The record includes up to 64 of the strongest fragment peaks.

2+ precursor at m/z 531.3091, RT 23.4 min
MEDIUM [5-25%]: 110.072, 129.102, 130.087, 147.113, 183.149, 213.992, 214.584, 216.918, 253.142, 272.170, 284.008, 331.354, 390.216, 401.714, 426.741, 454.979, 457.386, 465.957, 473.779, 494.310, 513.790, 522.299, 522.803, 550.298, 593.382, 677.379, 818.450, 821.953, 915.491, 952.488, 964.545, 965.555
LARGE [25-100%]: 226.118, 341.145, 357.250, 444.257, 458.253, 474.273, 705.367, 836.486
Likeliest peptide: PQDKVHPIK (prob. 99%)
Calculated monoisotopic mass: 1060.6029 Da
Explained intensity: 70%
Backbone bonds with an ion: 8 of 8
Protein: ARF GTPase-activating protein GIT1 (GIT1, Q9Y2X7)
Taxon: Homo sapiens
Precursor neutral mass: 1060.604 Da
Stretches of unproven order: none
Ions assigned:
147.113  y_1 +K
357.250  y_3 +PI
494.310  y_4 +H
593.382  y_5 +V
836.486  y_7 +DK
964.545  y_8 +Q
226.118  b_2 +PQ
341.145  b_3 +D
705.367  b_6 +KVH
401.714  b_7²⁺ +P
915.491  b_8 +I
458.253  b_8²⁺
129.102  y_1-H2O
130.087  y_1-NH3
473.779  y_8-H2O²⁺
474.273  y_8-NH3²⁺
550.298  b_5-H2O
522.299  precursor-H2O²⁺
522.803  precursor-NH3²⁺
110.072  immonium H
965.555  y_8+i

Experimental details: Source organism: Homo sapiens. Precursor fragmentation: HCD.